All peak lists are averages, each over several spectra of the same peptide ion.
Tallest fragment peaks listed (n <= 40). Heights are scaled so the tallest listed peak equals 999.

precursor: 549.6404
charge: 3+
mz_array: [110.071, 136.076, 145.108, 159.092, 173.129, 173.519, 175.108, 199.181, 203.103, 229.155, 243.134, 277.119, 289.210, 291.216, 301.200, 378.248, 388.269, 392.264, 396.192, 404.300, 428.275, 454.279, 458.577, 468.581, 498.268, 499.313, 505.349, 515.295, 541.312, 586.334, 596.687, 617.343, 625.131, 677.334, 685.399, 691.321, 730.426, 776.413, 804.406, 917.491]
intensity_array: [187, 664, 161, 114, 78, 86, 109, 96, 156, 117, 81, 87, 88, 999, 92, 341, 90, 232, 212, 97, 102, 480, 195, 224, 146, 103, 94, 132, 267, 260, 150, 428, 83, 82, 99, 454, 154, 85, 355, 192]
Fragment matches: 291.216 y1; 136.076 immonium Y; 454.279 y2; 691.321 b5; 617.343 y3; 804.406 b6; 468.581 y10 3+; 917.491 b7; 145.108 whole tag; 730.426 y4; 776.413 a6
Suggested sequence: [+144.1021]-VC[+57.0215]ETGILLYYK[+144.1021], 0.99
Elemental formula: C71[13C]6H123N15[15N]2O20S
Matched intensity: 51%

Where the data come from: Sampled organism(s): Plasmodium falciparum. Precursors were fragmented using HCD.